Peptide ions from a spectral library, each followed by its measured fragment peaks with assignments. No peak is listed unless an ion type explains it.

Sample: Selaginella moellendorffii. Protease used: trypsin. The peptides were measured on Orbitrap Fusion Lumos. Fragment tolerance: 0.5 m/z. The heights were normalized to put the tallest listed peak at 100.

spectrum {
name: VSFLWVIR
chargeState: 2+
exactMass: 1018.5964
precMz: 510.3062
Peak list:
175.18 = 4 = y1
187.11 = 8 = b2
288.25 = 12 = y2
316.21 = 18 = b3-H2O
334.23 = 11 = b3
387.35 = 31 = y3
388.35 = 4 = y3 13C
417.32 = 23 = y6++
419.38 = 17 = a4
447.31 = 40 = b4
448.28 = 8 = b4 13C
501.59 = 40 = precursor-H2O++
573.48 = 100 = y4
574.49 = 27 = y4 13C
605.51 = 4 = a5
615.44 = 9 = b5-H2O
633.51 = 20 = b5
634.62 = 5 = b5 13C
686.62 = 42 = y5
687.59 = 15 = y5 13C
714.67 = 4 = b6-H2O
732.58 = 14 = b6
733.61 = 5 = b6 13C
827.62 = 3 = b7-H2O
833.69 = 91 = y6
834.68 = 37 = y6 13C
845.79 = 14 = b7
846.69 = 5 = b7 13C
920.76 = 19 = y7
921.81 = 7 = y7 13C
}
ID confidence: 0.99

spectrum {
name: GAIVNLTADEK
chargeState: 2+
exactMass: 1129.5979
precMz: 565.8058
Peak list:
242.18 = 16 = b3
276.25 = 8 = y2
313.37 = 8 = a4
341.26 = 20 = b4
391.28 = 20 = y3
438.37 = 9 = b5-NH3
445.54 = 6 = y8++
455.37 = 10 = b5
462.31 = 26 = y4
502.07 = 48 = y9++
551.45 = 24 = b6-NH3
552.62 = 7 = b6-NH3 13C
557.14 = 54 = precursor-H2O++
652.53 = 15 = b7-NH3
669.54 = 13 = b7
676.51 = 29 = y6
677.56 = 9 = y6 13C
722.56 = 7 = b8-H2O
740.62 = 12 = b8
790.58 = 100 = y7
791.56 = 37 = y7 13C
855.70 = 11 = b9
889.65 = 77 = y8
890.66 = 30 = y8 13C
1002.86 = 7 = y9
}
ID confidence: 0.99